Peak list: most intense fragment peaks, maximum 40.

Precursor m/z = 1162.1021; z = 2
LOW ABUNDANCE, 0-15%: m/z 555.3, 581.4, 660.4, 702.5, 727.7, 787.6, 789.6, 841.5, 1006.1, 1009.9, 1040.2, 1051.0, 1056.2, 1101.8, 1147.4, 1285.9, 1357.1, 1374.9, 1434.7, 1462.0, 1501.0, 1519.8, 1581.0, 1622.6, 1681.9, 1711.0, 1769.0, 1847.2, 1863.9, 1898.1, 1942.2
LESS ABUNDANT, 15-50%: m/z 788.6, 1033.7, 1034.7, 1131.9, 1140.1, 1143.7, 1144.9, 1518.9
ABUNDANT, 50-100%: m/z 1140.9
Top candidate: (+43.01)-GIVIESYGSGGVPFEGRDILSK 35%
Interpreted peaks: 788.6 is y7 | 1374.9 is y13 | 1462.0 is y14 | 1518.9 is y15 | 1681.9 is y16 | 841.5 is y16^2 | 1769.0 is y17 | 1898.1 is y18 | 1006.1 is y19^2 | 555.3 is b5 | 1863.9 is b18 | 1143.7 is y10-H2O | 787.6 is b7-H2O | 1847.2 is b18-NH3 | 789.6 is y7+i | 1519.8 is y15+i

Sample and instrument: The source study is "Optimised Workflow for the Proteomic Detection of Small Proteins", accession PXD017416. The sample was taken from Bacillus subtilis subsp. subtilis str. 168. Proteins were subjected to digestion with trypsin. These are CID spectra. Fragments were measured at unit resolution, so match them within 0.5 m/z.